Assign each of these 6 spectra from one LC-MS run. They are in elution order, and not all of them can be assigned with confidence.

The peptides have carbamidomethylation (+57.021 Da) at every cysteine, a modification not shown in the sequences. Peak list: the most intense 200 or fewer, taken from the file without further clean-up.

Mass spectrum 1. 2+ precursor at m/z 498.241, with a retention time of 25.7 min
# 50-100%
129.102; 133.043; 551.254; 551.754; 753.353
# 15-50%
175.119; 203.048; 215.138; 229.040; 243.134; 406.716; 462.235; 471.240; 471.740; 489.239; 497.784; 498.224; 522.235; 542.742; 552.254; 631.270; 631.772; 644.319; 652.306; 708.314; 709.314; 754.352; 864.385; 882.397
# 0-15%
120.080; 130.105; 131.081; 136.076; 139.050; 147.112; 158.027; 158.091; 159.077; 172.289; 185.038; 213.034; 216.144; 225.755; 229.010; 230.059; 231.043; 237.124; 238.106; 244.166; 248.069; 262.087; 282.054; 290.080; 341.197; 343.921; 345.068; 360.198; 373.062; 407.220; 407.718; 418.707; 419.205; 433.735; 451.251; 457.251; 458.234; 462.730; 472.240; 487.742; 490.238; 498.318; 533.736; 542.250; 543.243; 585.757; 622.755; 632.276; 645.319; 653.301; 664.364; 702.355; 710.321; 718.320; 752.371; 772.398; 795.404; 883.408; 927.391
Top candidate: LETYENAR (95%)
Modifications: none
Molecular formula: C42H66N12O16
Bond coverage: 6 of 7
Organism: Homo sapiens
Stretches of unproven order: N6-A7
Fragment ions: y1 +R (175.119) | y3 +NA (360.198) | y4 +E (489.239) | y5 +Y (652.306) | y6 +T (753.353) | y7 +E (882.397) | b2 +LE (243.134) | y1-NH3 (158.091) | y7-H2O (864.385) | a2 (215.138) | imm(Y) (136.076) | a2 13C (216.144) | y4 13C (490.238) | y6 13C (754.352) | y7 13C (883.408)

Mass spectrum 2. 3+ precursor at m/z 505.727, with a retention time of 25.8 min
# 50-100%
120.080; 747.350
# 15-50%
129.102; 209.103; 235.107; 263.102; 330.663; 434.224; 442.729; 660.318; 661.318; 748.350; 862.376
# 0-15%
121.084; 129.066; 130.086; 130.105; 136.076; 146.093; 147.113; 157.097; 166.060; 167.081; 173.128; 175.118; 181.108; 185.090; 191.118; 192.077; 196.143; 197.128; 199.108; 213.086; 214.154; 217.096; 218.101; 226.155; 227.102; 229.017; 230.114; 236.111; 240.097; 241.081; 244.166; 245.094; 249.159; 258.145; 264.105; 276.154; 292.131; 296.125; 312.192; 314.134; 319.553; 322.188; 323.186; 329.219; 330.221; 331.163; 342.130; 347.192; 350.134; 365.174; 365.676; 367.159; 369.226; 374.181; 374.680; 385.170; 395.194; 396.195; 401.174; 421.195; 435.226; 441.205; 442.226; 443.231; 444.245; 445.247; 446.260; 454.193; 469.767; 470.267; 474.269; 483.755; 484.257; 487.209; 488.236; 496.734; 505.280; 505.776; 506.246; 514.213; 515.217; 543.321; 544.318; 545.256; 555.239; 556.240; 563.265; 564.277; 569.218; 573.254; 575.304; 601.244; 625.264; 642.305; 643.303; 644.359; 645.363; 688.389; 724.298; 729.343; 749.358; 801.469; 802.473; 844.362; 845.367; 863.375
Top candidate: unidentified
Seems to contain ions of: FDSPESAEK [z=2] - y1 (147.113) | b2 (263.102) | y2 (276.154) | y3 (347.192) | b3 (350.134) | y4 (434.224) | y5 (563.265) | y6 (660.318) | y7 (747.350) | y8 (862.376)

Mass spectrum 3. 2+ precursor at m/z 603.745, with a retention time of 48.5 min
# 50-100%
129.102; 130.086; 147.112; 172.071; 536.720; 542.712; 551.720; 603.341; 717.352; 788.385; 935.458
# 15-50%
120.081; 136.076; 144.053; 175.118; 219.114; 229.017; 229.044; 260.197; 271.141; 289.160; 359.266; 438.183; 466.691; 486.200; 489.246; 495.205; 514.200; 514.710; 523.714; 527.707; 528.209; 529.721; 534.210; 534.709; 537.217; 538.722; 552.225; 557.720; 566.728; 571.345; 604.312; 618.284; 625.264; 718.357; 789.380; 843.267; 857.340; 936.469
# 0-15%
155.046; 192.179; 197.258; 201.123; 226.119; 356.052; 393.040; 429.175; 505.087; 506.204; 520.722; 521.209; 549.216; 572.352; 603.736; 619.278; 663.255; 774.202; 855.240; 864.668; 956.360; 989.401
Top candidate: unknown
Seems to contain ions of: GNVFAVEAENR [z=2] - b2 (172.071) | y1 (175.118) | b3 (271.141) | y2 (289.160) | b5 (489.246) | y5 (618.284) | b7 (717.352) | y7 (788.385) | y8 (935.458)

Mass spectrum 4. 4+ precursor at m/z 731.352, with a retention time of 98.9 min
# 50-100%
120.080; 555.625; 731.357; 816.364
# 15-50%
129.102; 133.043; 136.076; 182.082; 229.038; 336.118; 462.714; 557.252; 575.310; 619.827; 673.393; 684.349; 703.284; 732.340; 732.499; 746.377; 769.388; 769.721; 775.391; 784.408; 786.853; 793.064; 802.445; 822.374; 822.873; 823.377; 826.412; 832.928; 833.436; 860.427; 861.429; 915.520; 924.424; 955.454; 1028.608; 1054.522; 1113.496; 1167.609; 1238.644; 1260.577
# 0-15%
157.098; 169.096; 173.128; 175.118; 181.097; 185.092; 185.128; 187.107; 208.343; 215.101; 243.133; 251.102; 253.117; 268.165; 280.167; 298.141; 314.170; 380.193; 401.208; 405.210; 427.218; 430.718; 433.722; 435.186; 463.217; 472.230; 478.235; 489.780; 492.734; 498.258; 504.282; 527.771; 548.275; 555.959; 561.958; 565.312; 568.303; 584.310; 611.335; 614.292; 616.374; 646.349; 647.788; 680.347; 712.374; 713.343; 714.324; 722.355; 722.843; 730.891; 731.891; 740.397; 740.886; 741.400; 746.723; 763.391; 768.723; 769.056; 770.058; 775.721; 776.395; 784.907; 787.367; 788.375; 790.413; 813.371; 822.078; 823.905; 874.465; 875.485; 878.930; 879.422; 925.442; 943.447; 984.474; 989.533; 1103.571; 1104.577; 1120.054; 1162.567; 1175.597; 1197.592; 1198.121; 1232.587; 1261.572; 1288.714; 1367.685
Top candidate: unknown
Seems to contain ions of: YCLEHLPAEFPSLEALVENHAVTER [z=4] - y1 (175.118) | y3 (405.210) | y5 (575.310) | b5 (703.284) | y6 (712.374) | y7 (826.412) | y8 (955.454) | y9 (1054.522) | b9 (1113.496) | y10 (1167.609) | y11 (1238.644) | b10 (1260.577) | y12 (1367.685)

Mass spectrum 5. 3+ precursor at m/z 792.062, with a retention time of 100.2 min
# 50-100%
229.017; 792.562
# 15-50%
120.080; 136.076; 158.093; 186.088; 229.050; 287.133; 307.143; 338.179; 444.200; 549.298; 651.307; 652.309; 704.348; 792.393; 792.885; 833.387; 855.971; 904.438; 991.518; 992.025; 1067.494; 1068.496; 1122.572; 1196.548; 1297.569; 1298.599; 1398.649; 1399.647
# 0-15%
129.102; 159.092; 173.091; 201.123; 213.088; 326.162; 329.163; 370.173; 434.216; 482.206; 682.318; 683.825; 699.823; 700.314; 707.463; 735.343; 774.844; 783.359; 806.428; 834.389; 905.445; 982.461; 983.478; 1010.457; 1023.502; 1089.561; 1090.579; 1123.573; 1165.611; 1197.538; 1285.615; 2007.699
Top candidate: LGTDPTHVMGLYPDLLPTDYR (60%) or other (40%)
Fragment ions: y2 +YR (338.179) | y5 +PTD (651.307) | y5++ (326.162) | y9 (1089.561) | b11 (1122.572) | b12 +Y (1285.615) | y1-NH3 (158.093) | b7-H2O (704.348) | imm(Y) (136.076) | y5 13C (652.309) | b11 13C (1123.573)

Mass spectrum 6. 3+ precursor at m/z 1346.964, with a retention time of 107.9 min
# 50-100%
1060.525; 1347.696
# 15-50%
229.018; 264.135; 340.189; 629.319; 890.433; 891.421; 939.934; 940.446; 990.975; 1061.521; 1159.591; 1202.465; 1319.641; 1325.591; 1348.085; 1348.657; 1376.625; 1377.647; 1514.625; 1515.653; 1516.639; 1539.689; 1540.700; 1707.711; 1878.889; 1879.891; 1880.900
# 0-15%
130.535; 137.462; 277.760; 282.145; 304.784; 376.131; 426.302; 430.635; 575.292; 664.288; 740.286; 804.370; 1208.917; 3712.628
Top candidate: LFGGSSDLMDYDNVPTTVFTPLEYGCVGLSEEEAVAR (90%)
Modifications: only the fixed ones
Molecular formula: C177H268N42O62S2
Bond coverage: 10 of 36
Organism: Homo sapiens
Stretches of unproven order: L1-D7, L8-V14, P15-T20, L22-E23, G28-L29, S30-R37
Fragment ions: y8 (890.433) | y10 +GL (1060.525) | y11 +V (1159.591) | y12 +C (1319.641) | y13 +G (1376.625) | y14 +Y (1539.689) | y16++ +LE (891.421) | y17 +P (1878.889) | y17++ (939.934) | b7 (664.288) | b14 (1514.625) | y10 13C (1061.521) | y14 13C (1540.700) | y17 13C (1879.891) | y17 13C2 (1880.900)

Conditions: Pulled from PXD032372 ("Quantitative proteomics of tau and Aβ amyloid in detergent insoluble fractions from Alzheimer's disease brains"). Taxonomy: Homo sapiens. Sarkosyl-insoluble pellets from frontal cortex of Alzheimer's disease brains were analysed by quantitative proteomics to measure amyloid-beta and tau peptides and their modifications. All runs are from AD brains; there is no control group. The sample: material: frontal cortex; clinical group: Alzheimer's disease. Protein digestion was performed with trypsin. Spectra were acquired by HCD fragmentation; the instrument was Orbitrap Eclipse.